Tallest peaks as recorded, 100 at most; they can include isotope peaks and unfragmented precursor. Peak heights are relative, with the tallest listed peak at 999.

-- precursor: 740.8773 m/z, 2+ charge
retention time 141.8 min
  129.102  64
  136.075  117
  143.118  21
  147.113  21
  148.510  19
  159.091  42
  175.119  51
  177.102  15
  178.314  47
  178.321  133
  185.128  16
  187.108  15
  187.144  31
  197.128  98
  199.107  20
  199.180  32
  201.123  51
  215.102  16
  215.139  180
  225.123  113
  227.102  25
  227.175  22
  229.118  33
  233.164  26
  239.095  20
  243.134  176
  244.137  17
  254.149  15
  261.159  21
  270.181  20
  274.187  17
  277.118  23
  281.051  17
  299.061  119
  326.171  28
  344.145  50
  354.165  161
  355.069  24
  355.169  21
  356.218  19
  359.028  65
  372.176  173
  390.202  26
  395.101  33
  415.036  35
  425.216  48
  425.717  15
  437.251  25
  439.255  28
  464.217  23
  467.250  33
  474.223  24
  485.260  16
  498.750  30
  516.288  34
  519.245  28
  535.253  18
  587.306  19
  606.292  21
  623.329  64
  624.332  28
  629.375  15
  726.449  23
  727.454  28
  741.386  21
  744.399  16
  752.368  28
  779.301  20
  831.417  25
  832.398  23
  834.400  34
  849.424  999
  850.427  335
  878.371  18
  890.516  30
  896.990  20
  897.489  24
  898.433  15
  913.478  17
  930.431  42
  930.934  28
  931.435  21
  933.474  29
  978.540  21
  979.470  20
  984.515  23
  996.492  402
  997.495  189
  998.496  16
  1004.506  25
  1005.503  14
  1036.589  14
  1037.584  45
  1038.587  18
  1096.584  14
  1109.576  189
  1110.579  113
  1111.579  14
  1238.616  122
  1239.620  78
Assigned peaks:
m/z 175.119: y1
m/z 274.187: y2
m/z 437.251: y3
m/z 623.329: y4
m/z 752.368: y5
m/z 849.424: y6
m/z 425.216: y6(2+)
m/z 996.492: y7
m/z 498.750: y7(2+)
m/z 1109.576: y8
m/z 1238.616: y9
m/z 243.134: b2
m/z 372.176: b3
m/z 485.260: b4
m/z 831.417: y6-18
m/z 832.398: y6-17
m/z 979.470: y7-17
m/z 225.123: b2-18
m/z 354.165: b3-18
m/z 467.250: b4-18
m/z 215.139: a2
m/z 199.107: internal PE-28
m/z 227.102: internal PE
m/z 233.164: internal LF-28
m/z 261.159: internal LF
m/z 356.218: internal LEL
m/z 390.202: internal ELF
m/z 136.075: immonium Y
m/z 159.091: immonium W
m/z 244.137: b2 isotope
m/z 355.169: b3-18 isotope
m/z 425.717: y6(2+) isotope
m/z 624.332: y4 isotope
m/z 850.427: y6 isotope
m/z 997.495: y7 isotope
m/z 998.496: y7 2nd isotope
m/z 1110.579: y8 isotope
m/z 1111.579: y8 2nd isotope
m/z 1239.620: y9 isotope
Best match: ELELFPEWYVR
Match confidence: 0.99
Modifications: none | Molecular formula: C72H101N15O19 | Monoisotopic mass: 1479.7398 Da | Explained intensity: 68% | Backbone bonds with an ion: 9 of 10 | Observed mass: 1479.740 Da | Order not shown by the fragments: E1-L2

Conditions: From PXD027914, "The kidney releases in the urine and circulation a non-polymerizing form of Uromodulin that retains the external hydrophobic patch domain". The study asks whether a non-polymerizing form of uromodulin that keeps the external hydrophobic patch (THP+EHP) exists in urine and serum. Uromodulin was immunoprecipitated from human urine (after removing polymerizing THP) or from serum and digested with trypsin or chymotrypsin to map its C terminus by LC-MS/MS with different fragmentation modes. The sample: organism: Homo sapiens; method: Orbitrap Fusion Lumos, trypsin digest, EThcD. Protease used: trypsin. The peptide ions were fragmented by HCD.